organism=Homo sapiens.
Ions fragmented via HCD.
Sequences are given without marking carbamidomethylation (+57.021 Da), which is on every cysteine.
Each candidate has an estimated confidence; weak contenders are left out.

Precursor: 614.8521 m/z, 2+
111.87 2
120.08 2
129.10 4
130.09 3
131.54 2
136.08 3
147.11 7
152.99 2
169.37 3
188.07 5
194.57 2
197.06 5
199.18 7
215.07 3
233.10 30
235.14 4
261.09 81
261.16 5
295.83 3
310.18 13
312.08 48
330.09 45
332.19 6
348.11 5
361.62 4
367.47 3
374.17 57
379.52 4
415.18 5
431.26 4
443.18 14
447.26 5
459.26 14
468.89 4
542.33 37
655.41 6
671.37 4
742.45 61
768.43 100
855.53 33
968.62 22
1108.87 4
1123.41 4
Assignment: MELISLPLANK (confidence 99%)
Explained intensity: 52% | Neutral mass: 1227.690 Da
Fragment assignments:
111.87 2 none
120.08 2 none
129.10 4 y1-H2O
130.09 3 y1-NH3
131.54 2 none
136.08 3 none
147.11 7 y1
152.99 2 none
169.37 3 none
188.07 5 none
194.57 2 none
197.06 5 none
199.18 7 none
215.07 3 none
233.10 30 a2
235.14 4 none
261.09 81 b2
261.16 5 y2
295.83 3 none
310.18 13 none
312.08 48 none
330.09 45 none
332.19 6 y3
348.11 5 none
361.62 4 none
367.47 3 none
374.17 57 b3
379.52 4 none
415.18 5 none
431.26 4 none
443.18 14 none
447.26 5 none
459.26 14 none
468.89 4 none
542.33 37 y5
655.41 6 y6
671.37 4 none
742.45 61 y7
768.43 100 none
855.53 33 y8
968.62 22 y9
1108.87 4 none
1123.41 4 none